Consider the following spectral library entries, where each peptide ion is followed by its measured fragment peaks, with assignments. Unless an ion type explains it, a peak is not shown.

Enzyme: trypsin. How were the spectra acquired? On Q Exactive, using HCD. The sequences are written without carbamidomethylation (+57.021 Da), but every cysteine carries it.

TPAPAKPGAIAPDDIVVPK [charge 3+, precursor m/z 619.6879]
129.102	439	y1-H2O
130.086	82	y1-NH3
141.102	258	PA-CO internal
147.113	194	y1
169.097	293	PA internal
171.113	322	a2
199.107	459	b2
200.139	78	AK internal
226.118	139	PGA internal
226.155	174	y2-H2O
244.165	999	y2
252.134	114	b3-H2O
270.144	297	b3
297.191	267	PAK internal
328.113	357	PDD internal
339.202	80	PGAI internal
343.233	167	y3
410.239	97	PGAIA internal
441.197	205	PDDI internal
441.750	250	y8(2+)
522.302	111	PAKPGA internal
540.266	263	PDDIV internal
639.334	184	PDDIVV internal
651.837	104	b14(2+)
794.457	76	y16(2+)
794.959	120	y16(2+) iso1
882.491	262	y8
953.530	94	y9
975.561	97	b11
1291.725	176	y13
Certainty: high